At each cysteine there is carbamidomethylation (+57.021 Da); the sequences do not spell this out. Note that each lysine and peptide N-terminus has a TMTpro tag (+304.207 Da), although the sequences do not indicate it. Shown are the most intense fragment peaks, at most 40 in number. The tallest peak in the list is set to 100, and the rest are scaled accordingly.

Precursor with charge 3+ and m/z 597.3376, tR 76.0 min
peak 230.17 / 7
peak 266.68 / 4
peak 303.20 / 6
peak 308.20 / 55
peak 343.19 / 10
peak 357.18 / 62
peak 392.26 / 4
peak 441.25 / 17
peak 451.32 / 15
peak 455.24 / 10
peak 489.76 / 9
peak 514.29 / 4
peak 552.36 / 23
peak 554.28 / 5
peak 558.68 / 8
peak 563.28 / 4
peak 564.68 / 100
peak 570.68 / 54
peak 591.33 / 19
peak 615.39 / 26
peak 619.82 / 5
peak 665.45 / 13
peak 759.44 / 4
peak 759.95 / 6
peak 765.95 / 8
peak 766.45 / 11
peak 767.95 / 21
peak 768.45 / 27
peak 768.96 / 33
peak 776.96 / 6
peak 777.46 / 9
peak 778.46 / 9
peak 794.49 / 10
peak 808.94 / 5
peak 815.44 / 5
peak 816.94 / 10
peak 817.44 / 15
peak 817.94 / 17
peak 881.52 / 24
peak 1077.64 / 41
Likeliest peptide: ART[Phospho]PVSELTK
Assignment confidence: 99%
Could also be: n/a
Mods: phosphorylation on T3
Molecular formula: C63[13C]14H135N16[15N]4O25P
Bonds covered: 7 of 9
Precursor neutral mass: 1788.991 Da
Labelled peaks:
* 451.32 = y1 +K
* 552.36 = y2 +T
* 665.45 = y3 +L
* 794.49 = y4 +E
* 881.52 = y5 +S
* 1077.64 = y7 +PV
* 266.68 = b2^2 +AR
* 357.18 = b3^2 +T[Phospho]
* 455.24 = b5^2 +PV
* 563.28 = b7^2 +SE
* 619.82 = b8^2 +L
* 777.46 = y4-17
* 615.39 = b3-98
* 308.20 = b3-98^2
* 489.76 = b6-18^2
* 514.29 = b7-98^2
* 554.28 = b7-18^2
* 564.68 = precursor-98^3
* 591.33 = precursor-18^3

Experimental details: Phosphoproteomics runs (pSer/pThr/pTyr) of TMT-labelled multiplexed samples, acquired in several TMT batches, each fractionated before LC-MS. Sample conditions: fraction: 1. Peptides were produced with trypsin as the protease. Frag. method: HCD.